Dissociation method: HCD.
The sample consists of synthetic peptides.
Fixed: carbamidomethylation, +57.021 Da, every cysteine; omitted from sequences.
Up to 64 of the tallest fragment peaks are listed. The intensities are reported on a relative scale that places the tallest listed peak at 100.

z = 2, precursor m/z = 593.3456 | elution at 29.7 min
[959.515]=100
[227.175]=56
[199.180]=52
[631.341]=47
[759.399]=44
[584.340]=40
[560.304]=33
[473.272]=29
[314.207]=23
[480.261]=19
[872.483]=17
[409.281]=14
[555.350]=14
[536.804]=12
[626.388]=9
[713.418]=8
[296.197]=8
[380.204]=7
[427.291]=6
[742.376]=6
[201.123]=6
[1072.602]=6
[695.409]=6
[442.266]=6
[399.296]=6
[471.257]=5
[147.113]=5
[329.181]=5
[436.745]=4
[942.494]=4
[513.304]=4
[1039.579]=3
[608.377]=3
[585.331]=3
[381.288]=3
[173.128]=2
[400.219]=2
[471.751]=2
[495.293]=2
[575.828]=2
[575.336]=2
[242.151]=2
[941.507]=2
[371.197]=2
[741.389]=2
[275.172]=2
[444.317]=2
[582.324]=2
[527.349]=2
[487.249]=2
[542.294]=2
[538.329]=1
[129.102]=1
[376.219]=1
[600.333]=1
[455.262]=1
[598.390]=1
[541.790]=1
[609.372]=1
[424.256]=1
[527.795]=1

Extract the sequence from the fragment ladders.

The precursor ion (m/z 593.3456, charge 2+) has a neutral mass of 1184.677 Da.

y ladder from the C-terminus, baseline water + proton = 19.018:
y1 147.113: +128.095 = K
y2 275.172: +128.059 = Q
y3 376.219: +101.047 = T
y4 473.272: +97.053 = P
y5 560.304: +87.032 = S
y6 631.341: +71.037 = A
y7 759.399: +128.058 = Q
y8 872.483: +113.084 = L/I
y9 959.515: +87.032 = S
y10 1072.602: +113.087 = L/I
What is left from the last y ion to MH+: 113.08 = L/I

b series from the N-terminal end, starting value H+ (1.007):
b2 227.175: +226.168 = tentatively L/I + L/I
b3 314.207: +87.032 = S
b4 427.291: +113.084 = L/I
b5 555.350: +128.059 = Q
b6 626.388: +71.038 = A
b7 713.418: +87.030 = S
b ion 1039.579: +326.161 = a stretch of undetermined residues
Delta mass, final b ion to full peptide (MH+ minus water): 128.09 = K

The matching sequence is ILSLQASPTQK, which has a calculated mass of 1184.676 Da. The steps do not tell L from I, so the letters chosen there are not shown by the ladders.

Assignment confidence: 0.99
Fragment annotation: 959.52 y9+ | 227.18 b2+ | 199.18 a2+ | 631.34 y6+ | 759.40 y7+ | 584.34 precursor-H2O++ | 560.30 y5+ | 473.27 y4+ | 314.21 b3+ | 480.26 y9++ | 872.48 y8+ | 409.28 b4-H2O+ | 555.35 b5+ | 536.80 y10++ | 626.39 b6+ | 713.42 b7+ | 296.20 b3-H2O+ | 380.20 y7++ | 427.29 b4+ | 742.38 y7-NH3+ | 201.12 internal LS | 1072.60 y10+ | 695.41 b7-H2O+ | 442.27 internal LSLQ | 399.30 a4+ | 471.26 y9-H2O++ | 147.11 y1+ | 329.18 internal SLQ | 436.75 y8++ | 942.49 y9-NH3+ | 1039.58 b10+ | 608.38 b6-H2O+ | 173.13 internal LS-CO | 400.22 internal SLQA | 471.75 y9-NH3++ | 242.15 internal LQ | 941.51 y9-H2O+ | 371.20 y7-H2O++ | 741.39 y7-H2O+ | 275.17 y2+ | 542.29 y5-H2O+ | 538.33 b5-NH3+ | 129.10 y1-H2O+ | 376.22 y3+ | 455.26 y4-H2O+ | 598.39 a6+ | 527.80 y10-H2O++